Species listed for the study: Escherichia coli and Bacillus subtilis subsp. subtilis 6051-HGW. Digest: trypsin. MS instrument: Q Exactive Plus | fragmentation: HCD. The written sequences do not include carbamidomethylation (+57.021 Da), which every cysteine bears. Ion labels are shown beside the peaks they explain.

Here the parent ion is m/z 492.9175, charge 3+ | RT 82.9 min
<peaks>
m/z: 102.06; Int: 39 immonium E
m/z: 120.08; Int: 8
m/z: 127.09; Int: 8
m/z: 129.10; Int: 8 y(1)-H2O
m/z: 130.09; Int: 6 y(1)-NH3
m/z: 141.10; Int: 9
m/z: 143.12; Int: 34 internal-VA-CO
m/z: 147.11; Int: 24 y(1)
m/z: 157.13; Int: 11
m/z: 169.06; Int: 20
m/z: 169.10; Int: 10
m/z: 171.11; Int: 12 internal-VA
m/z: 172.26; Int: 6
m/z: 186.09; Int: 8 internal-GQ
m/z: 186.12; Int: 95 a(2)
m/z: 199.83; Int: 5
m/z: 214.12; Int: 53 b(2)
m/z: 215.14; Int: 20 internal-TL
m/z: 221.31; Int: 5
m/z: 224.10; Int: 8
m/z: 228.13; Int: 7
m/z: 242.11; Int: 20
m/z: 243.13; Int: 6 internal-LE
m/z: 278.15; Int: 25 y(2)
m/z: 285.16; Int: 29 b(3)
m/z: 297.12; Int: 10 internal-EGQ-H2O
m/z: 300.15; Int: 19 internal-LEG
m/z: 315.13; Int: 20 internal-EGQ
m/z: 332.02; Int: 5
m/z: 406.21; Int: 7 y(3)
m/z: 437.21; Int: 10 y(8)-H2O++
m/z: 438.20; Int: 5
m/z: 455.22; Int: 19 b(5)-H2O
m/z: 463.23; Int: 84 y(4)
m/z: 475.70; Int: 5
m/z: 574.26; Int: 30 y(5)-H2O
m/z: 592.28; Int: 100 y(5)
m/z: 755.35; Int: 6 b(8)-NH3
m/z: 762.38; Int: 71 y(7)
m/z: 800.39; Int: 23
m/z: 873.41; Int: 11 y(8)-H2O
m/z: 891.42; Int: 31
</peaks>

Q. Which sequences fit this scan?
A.
  NVASTLEGLEGQMK - 99%

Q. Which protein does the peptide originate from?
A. UPF0478 protein YtxG (ytxG, P40779, Bacillus subtilis), residues 36 to 49.

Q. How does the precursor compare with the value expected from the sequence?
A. Calculated m/z 492.9169 implies an error of +1.1 ppm.